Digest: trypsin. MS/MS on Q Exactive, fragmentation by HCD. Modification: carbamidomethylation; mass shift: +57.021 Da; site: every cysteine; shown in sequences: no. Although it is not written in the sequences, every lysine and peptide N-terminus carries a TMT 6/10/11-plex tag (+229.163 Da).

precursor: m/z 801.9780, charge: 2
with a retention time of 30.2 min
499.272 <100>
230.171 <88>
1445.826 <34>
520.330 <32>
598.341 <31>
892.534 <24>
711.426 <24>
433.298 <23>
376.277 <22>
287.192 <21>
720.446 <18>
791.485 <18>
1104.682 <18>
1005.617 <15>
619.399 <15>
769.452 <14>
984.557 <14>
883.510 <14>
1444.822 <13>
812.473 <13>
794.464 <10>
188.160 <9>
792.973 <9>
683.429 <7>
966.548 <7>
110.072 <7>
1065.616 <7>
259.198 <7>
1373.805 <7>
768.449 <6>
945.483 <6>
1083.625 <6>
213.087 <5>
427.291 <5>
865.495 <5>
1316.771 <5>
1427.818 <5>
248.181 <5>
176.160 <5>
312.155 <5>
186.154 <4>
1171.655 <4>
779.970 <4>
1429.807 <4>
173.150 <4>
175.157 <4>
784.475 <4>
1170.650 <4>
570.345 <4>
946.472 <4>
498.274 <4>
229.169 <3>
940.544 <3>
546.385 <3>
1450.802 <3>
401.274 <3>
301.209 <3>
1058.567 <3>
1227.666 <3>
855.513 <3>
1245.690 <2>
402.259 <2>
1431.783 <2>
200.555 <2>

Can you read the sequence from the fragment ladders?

From precursor m/z 801.9780 and charge 2+, the neutral mass comes to 1601.941 Da.

y fragments, read from the C-terminus, starting with one water and one proton (19.018):
y1 376.277: +357.259 = K(+229.16)
y2 433.298: +57.021 = G
y3 520.330: +87.032 = S
y4 619.399: +99.069 = V
y5 720.446: +101.047 = T
y6 791.485: +71.039 = A
y7 892.534: +101.049 = T
y8 1005.617: +113.083 = L/I
y9 1104.682: +99.065 = V
y11 1316.771: +212.089 = a gap that may be D + P (this step gives no order)
From the final y ion to the whole peptide (MH+): 286.18 = G with the terminal +229.16

b-ion series, N-terminus onward, starting at 1.007 (a proton):
b1 287.192: +286.185 = G with the terminal +229.16
b3 499.272: +212.080 = a gap that may be D + P (this step gives no order)
b4 598.341: +99.069 = V
b5 711.426: +113.085 = L/I
b6 812.473: +101.047 = T
b7 883.510: +71.037 = A
b8 984.557: +101.047 = T
b9 1083.625: +99.068 = V
b10 1170.650: +87.025 = S
Remaining mass between the last b ion and MH+ - H2O: 414.29 = a gap that may be G + K(+229.16) (this step gives no order)

What the steps support is G{212.080}VLTATVSGK; they leave the rest open. L is written for L/I.

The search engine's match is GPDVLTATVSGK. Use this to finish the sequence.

212.080 Da is PD, whose residues add up to 212.080.
Whole peptide: calculated 1601.939 Da, measured 1601.941.

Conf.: very high
Ions assigned: 213.087 [internal PD] | 230.171 [tag ion] | 259.198 [a1] | 287.192 [b1] | 312.155 [internal PDV] | 376.277 [y1] | 433.298 [y2] | 499.272 [b3] | 520.330 [y3] | 570.345 [a4] | 598.341 [b4] | 619.399 [y4] | 683.429 [a5] | 711.426 [b5] | 720.446 [y5] | 784.475 [a6] | 791.485 [y6] | 792.973 [precursor-18^2] | 794.464 [b6-18] | 812.473 [b6] | 855.513 [a7] | 865.495 [b7-18] | 883.510 [b7] | 892.534 [y7] | 966.548 [b8-18] | 984.557 [b8] | 1005.617 [y8] | 1065.616 [b9-18] | 1083.625 [b9] | 1104.682 [y9] | 1170.650 [b10] | 1171.655 [b10 13C] | 1316.771 [y11]